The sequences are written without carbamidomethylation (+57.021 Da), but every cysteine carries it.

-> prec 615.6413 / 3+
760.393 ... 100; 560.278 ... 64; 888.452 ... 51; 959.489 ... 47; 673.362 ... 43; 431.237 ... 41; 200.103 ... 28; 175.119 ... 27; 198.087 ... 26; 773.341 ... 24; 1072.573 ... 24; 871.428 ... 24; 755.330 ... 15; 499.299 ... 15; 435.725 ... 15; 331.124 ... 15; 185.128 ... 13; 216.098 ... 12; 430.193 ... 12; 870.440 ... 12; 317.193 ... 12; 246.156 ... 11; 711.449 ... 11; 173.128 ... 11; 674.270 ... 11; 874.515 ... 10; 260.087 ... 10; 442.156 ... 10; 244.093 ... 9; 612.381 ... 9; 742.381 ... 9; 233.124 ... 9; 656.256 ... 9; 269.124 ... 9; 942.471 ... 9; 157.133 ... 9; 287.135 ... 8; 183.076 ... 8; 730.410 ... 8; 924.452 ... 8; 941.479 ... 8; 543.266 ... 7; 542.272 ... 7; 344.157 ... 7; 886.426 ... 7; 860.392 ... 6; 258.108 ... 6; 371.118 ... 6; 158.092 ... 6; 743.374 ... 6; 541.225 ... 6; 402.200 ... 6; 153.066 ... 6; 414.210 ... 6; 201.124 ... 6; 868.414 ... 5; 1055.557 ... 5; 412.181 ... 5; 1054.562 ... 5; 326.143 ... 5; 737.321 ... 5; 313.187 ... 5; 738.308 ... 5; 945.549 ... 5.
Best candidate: GSAQSGDAVLAQSLENAAR, probability 99%
Molecular formula: C74H125N25O30; Intensity explained: 83%; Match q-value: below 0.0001; Source protein: Leucine-binding protein domain-containing protein (SPO0398, Q5LWE4); Observed mass: 1843.902 Da; Order taken from the database: G1-A3, S5-A8
Peaks accounted for:
y7	760.393
y5	560.278
y8	888.452
y9	959.489
y6	673.362
y4	431.237
int(AQ)	200.103
y1	175.119
b3-H2O	198.087
b9	773.341
y10	1072.573
y8-NH3	871.428
b9-H2O	755.330
y8-H2O²⁺	435.725
int(SGDA)	331.124
int(LA)	185.128
b3	216.098
y8-H2O	870.440
y3	317.193
y2	246.156
int(SL-CO)	173.128
b8	674.270
int(SGD)	260.087
int(EN)	244.093
y7-H2O	742.381
b8-H2O	656.256
int(SAQ-H2O)	269.124
y9-NH3	942.471
int(LA-CO)	157.133
int(SAQ)	287.135
y9-H2O	941.479
y5-H2O	542.272
b4	344.157
b10	886.426
y1-NH3	158.092
y7-NH3	743.374
y4-NH3	414.210
int(SL)	201.124
b10-H2O	868.414
y10-H2O M+1	1055.557
y10-H2O	1054.562
b4-H2O	326.143
int(LAQ)	313.187

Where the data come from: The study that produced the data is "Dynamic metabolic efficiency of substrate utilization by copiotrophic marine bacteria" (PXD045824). Species listed for the study: Alteromonas macleodii and Ruegeria pomeroyi DSS-3. Sample conditions: strain: DSS-3; material: cells; medium: glucose + acetate. Digestion protease: trypsin. For these measurements the instrument was Orbitrap Fusion.